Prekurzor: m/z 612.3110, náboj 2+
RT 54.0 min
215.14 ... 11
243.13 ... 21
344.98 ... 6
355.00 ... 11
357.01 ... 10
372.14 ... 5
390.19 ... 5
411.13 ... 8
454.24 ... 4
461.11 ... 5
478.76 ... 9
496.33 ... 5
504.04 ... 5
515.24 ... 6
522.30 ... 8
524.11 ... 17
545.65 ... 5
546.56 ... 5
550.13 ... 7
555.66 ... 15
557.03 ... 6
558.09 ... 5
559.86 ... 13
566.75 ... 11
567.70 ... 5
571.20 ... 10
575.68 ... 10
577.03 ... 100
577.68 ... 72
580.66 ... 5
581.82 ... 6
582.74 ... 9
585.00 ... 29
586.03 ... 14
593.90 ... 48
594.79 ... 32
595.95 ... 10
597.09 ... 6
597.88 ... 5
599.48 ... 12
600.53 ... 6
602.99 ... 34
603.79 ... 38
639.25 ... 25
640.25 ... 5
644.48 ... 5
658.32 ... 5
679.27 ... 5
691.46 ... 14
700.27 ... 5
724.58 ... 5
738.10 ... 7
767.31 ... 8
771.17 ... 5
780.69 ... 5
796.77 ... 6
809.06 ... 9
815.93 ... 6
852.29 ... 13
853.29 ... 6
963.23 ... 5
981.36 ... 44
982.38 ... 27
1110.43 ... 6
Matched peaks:
- y3+, 411.13
- y4+, 524.11
- y5+, 639.25
- y7+, 852.29
- y8+, 981.36
- y9+, 1110.43
- y9++, 555.66
- b2+, 243.13
- b3+, 372.14
- b5+, 585.00
- b6+, 700.27
- y8-H2O+, 963.23
- a2+, 215.14
- precursor-H2O++, 602.99
- b5+ isotope, 586.03
- y5+ isotope, 640.25
- y7+ isotope, 853.29
- y8+ isotope, 982.38
Putative IDs:
- IEENVDLYTK 0.99
Mods: none; Precursor mass error: -0.6 ppm; Bonds covered: 6 of 9; Residues the ladder does not order: N4-V5, Y8-K10

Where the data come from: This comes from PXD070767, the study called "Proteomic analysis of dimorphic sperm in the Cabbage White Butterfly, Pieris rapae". Biological source: Pieris rapae rapae. Conditions of this sample: health: wild-caught adult male. Proteins were proteolysed with trypsin. Setup: Orbitrap Fusion Lumos, CID. MS2 resolution: low (0.5 m/z tolerance).